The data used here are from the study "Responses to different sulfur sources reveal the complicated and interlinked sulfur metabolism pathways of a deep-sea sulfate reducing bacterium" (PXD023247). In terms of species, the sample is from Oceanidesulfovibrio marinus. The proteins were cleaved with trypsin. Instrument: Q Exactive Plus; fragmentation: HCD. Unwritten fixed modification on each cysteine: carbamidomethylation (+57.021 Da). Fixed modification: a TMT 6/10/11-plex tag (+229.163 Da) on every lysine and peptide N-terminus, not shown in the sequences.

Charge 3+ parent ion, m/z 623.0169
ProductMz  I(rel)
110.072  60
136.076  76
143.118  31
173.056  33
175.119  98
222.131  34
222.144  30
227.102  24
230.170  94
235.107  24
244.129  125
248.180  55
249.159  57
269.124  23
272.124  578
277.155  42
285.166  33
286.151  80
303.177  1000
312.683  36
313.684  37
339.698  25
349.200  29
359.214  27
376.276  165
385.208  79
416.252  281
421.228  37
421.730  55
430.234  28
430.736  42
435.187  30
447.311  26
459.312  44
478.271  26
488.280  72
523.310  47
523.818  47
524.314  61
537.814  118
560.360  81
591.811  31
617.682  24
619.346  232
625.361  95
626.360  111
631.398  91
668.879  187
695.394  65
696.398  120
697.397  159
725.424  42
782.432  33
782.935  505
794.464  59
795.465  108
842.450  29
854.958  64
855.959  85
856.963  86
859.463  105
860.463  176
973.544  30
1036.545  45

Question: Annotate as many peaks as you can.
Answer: 175.119 (y1 +R) | 303.177 (y2 +Q) | 1036.545 (y9) | 359.214 (b1 +E) | 416.252 (b3(2+) +KD) | 488.280 (b5(2+) +GS) | 537.814 (b6(2+) +V) | 619.346 (b7(2+) +Y) | 668.879 (b8(2+) +V) | 725.424 (b9(2+) +I) | 782.935 (b10(2+) +D) | 285.166 (y2-H2O) | 286.151 (y2-NH3) | 173.056 (internal-DG) | 244.129 (internal-GSV) | 136.076 (imm Y) | 230.170 (cleaved tag)

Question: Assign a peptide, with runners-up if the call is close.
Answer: EKDGSVYVIDQR
P(correct): 0.99